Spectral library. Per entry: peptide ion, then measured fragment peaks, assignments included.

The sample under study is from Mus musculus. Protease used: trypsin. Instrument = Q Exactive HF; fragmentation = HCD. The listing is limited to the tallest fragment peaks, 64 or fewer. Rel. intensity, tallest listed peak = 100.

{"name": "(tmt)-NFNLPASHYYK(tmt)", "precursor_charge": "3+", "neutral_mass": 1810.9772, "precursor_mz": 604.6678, "mz": [120.081,136.076,141.102,152.082,157.061,167.093,169.097,173.150,175.119,175.156,176.160,179.093,186.153,188.160,197.103,207.088,208.072,213.640,213.647,225.098,230.170,230.177,238.119,245.092,248.181,256.129,262.119,273.135,301.129,301.424,316.218,324.130,344.213,358.228,365.193,376.275,381.213,388.161,393.188,446.182,449.719,463.286,491.282,539.339,560.304,577.330,588.299,671.382,673.388,690.414,701.380,702.403,718.409,815.461,839.460,858.504,886.499,927.495,945.536,955.519,956.522,973.529,998.538,1094.583], "intensity": [17,17,8,3,2,7,15,3,3,2,6,11,3,7,22,7,3,27,8,27,90,8,9,3,29,12,8,17,11,14,3,2,50,7,3,62,2,6,5,3,6,23,41,100,2,25,3,3,3,39,3,67,83,3,10,5,16,3,7,9,10,14,3,3], "annotation": ["F immonium","Y immonium","PA-28 internal","","","","PA internal","","","","","","","","SH-28 internal","SH-18 internal","","","","SH internal","tag ion","","PAS-18 internal","","","PAS internal","FN internal","HY-28 internal","HY internal","","a1","","b1","","","y1","","SHY internal","PASH internal","","","a2","b2","y2","","a3","b3-17","","","a4","b4-17","y3","b4","b5","y4","a6","b6","","a7","b7-18","b7-18 13C","b7","","y7"]}
Confidence in the match: 99%

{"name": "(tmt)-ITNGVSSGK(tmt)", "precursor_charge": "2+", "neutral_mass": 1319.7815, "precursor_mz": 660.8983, "mz": [120.081,125.343,136.076,158.093,173.150,175.119,176.160,186.153,188.160,190.376,195.241,223.852,230.171,230.177,248.181,248.187,267.633,273.119,273.213,275.541,279.431,281.501,301.208,301.420,301.431,315.260,328.907,329.516,340.511,343.254,348.868,376.276,389.303,397.697,398.803,400.053,433.298,434.119,444.302,498.325,505.782,520.331,558.346,585.173,607.362,615.367,628.890,683.647,686.439,697.383,699.745,711.690,714.436,725.296,725.327,763.451,775.558,877.495,978.541,1098.651,1099.648,1149.637,1163.662,1166.671], "intensity": [1,2,2,2,9,2,2,6,3,2,2,2,100,6,19,2,2,2,3,2,2,2,8,6,9,14,2,2,2,21,2,15,2,2,2,2,7,2,7,2,2,7,7,2,11,10,4,2,4,2,2,2,6,3,2,7,2,3,9,2,3,2,3,10], "annotation": ["","","","","","","","","","","","","tag ion","","","","","TNG internal","","","","","","","","a1","","","","b1","","y1","","","","","y2","","b2","","","y3","b3","","y4","b4","","","a5","","","","b5","","","y6","","y7","y8","","","","",""]}
Confidence in the match: 99%

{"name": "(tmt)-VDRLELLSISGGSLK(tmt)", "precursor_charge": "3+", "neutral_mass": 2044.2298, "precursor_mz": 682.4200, "mz": [120.081,145.061,155.118,173.129,186.153,201.124,202.082,218.150,221.160,222.157,230.170,230.177,248.181,300.688,301.244,301.423,323.909,329.239,359.248,376.276,407.753,421.751,444.266,464.296,478.293,489.360,509.802,520.838,534.835,558.345,563.346,564.352,569.346,576.392,578.352,583.341,620.896,633.414,678.409,690.435,696.425,726.925,777.467,797.473,814.499,825.468,842.494,890.550,927.580,938.553,945.061,955.577,977.585,1040.667,1051.634,1120.656,1127.697,1137.682,1155.694,1240.782,1528.884,1641.968,1728.988,1730.983], "intensity": [9,8,4,24,6,14,7,10,8,10,100,8,19,9,10,21,6,4,5,83,17,38,20,11,8,28,4,10,19,7,9,12,15,11,18,15,7,20,4,46,14,7,74,4,4,50,18,8,7,25,8,11,11,9,7,6,12,8,13,8,4,7,4,7], "annotation": ["","SG internal","","LS-28 internal","","LS internal","SGG internal","","","","tag ion","","","b3(2+)","a1","","","b1","y1-17","y1","","b5(2+)","b2","","b6(2+)","y2","","","b7(2+)","","","","b8-18(2+)","y3","b8(2+)","b3-17","","y4","b10(2+)","y5","b4-17","","y6","","a5","b5-17","b5","y7","a6","b6-17","","b6","y8","","b7-17","","a8","b8-18","b8","","","","",""]}
Confidence in the match: 99%

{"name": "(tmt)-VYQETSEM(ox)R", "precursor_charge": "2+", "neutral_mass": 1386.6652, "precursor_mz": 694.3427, "mz": [132.151,136.076,136.293,158.092,166.893,171.076,173.149,175.119,176.160,188.160,195.076,198.124,213.592,213.598,215.141,230.170,230.176,241.129,246.165,248.173,248.181,248.187,250.933,258.156,292.129,300.119,301.243,301.423,327.796,329.237,345.174,350.195,352.162,376.275,383.188,426.041,439.924,447.210,458.529,464.305,474.230,492.301,542.654,575.277,620.361,662.339,704.319,721.405,742.943,749.404,832.379,850.449,909.483,937.482,995.443,1013.799,1031.929,1038.530,1066.527,1092.784,1148.524,1165.550,1166.546], "intensity": [3,5,2,16,2,4,3,35,4,6,3,3,5,56,2,88,7,11,4,3,100,12,3,48,10,3,30,15,3,23,3,3,3,2,3,3,2,3,3,4,3,14,3,12,12,12,3,3,2,17,3,5,3,3,18,3,3,3,4,3,4,17,23], "annotation": ["","Y immonium","","y1-17","","","","y1","","","","","","","","tag ion","","","","","","","","y2-64","","","a1","","","b1","","","","","","","","","","a2","y4-64","b2","","y5-64","b3","prec-64(2+)","y6-64","a4","","b4","y7-64","b5","a6","b6","y8-64","","","a7","b7","","","",""]}
Confidence in the match: 99%

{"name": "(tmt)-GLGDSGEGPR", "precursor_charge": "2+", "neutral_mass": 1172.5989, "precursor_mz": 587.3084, "mz": [140.082,152.082,155.082,158.092,172.108,173.150,175.119,175.156,176.160,186.153,187.072,188.160,212.139,213.124,215.114,230.170,230.176,237.135,248.181,255.145,259.197,269.161,272.172,273.213,287.191,291.223,294.156,295.140,301.424,312.166,329.193,359.213,372.281,376.275,400.275,441.209,457.297,459.285,474.324,492.308,500.340,515.258,569.278,572.324,584.279,585.262,602.289,631.362,659.357,688.383,698.367,716.378,774.338,817.426,845.422,887.421,902.443,944.443,998.455,999.456,1001.469,1015.481,1016.481,1019.489], "intensity": [14,8,11,23,4,6,37,4,6,6,6,11,12,7,20,66,4,4,10,52,10,5,12,5,33,9,5,5,8,52,100,3,19,5,14,5,11,5,5,6,5,7,4,68,4,4,96,4,16,5,4,31,12,33,26,5,16,9,8,9,6,23,38,18], "annotation": ["","","GP internal","y1-17","","","y1","","","","GE internal","","","","","tag ion","","","","y2-17","a1","","y2","","b1","","","","","y3-17","y3","","a2","","b2","y4-17","b3","","","","","y5","","b4","y6-18","y6-17","y6","a5","b5","a6","b6-18","b6","y8","a7","b7","y9","b8","","","","","","",""]}
Confidence in the match: 99%

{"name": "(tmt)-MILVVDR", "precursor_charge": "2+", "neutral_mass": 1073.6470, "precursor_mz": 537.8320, "mz": [120.081,157.108,158.056,158.093,160.068,171.149,173.150,175.119,176.160,185.165,186.153,187.108,188.160,199.144,199.181,203.085,204.082,206.095,207.093,213.160,217.137,227.175,230.170,230.177,245.132,248.181,273.119,290.146,301.418,301.429,316.169,317.165,323.909,326.243,333.216,358.216,361.210,363.831,364.831,372.188,376.276,389.215,400.277,424.835,446.300,471.256,474.295,477.822,477.852,488.283,495.833,513.360,559.384,587.379,601.367,658.451,686.447,714.451,725.639,845.492,916.527,917.526,919.538,920.538], "intensity": [2,2,6,17,6,2,1,100,1,2,4,2,6,2,4,4,4,2,1,4,1,10,49,5,4,10,16,5,2,10,2,2,9,2,14,1,30,4,7,5,2,5,2,2,6,2,35,1,7,5,4,4,6,43,5,2,17,6,3,2,9,12,10,11], "annotation": ["","y1-18","","y1-17","","VV-28 internal","","y1","","LV-28 internal","","","","VV internal","IL-28 internal","","","","","LV internal","","IL internal","tag ion","","","","y2-17","y2","","","","","","ILV internal","a1","","b1","","","y3-17","","y3","","","a2","y4-17","b2","","","y4","","","a3","b3","y5","a4","b4","y6","","","","","",""]}
Confidence in the match: 99%